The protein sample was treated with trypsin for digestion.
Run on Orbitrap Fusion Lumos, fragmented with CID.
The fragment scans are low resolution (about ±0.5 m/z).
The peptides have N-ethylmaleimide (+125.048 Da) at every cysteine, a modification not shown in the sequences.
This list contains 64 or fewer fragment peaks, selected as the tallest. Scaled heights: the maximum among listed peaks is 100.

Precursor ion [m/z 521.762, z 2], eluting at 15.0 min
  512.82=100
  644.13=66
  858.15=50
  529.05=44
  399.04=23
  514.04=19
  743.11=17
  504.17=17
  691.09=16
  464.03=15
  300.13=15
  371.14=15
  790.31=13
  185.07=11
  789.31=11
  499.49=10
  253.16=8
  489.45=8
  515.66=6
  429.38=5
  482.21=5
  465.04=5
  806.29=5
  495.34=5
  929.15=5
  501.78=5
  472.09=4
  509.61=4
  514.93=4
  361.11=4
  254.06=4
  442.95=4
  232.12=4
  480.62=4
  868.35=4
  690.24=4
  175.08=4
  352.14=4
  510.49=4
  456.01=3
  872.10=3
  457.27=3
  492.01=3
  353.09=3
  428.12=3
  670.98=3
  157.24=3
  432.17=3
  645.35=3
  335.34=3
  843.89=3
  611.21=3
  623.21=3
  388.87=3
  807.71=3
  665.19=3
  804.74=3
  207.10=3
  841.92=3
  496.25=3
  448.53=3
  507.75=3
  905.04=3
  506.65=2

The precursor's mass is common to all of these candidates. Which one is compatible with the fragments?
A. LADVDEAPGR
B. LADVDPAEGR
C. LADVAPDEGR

LADVDPAEGR, choice B.

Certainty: very strong
Peak annotations: 185.07 = b2+, 300.13 = b3+, 361.11 = y3+, 371.14 = a4+, 399.04 = b4+, 432.17 = y4+, 512.82 = parent-H2O++, 529.05 = y5+, 611.21 = b6+, 644.13 = y6+, 743.11 = y7+, 858.15 = y8+, 868.35 = b9+, 929.15 = y9+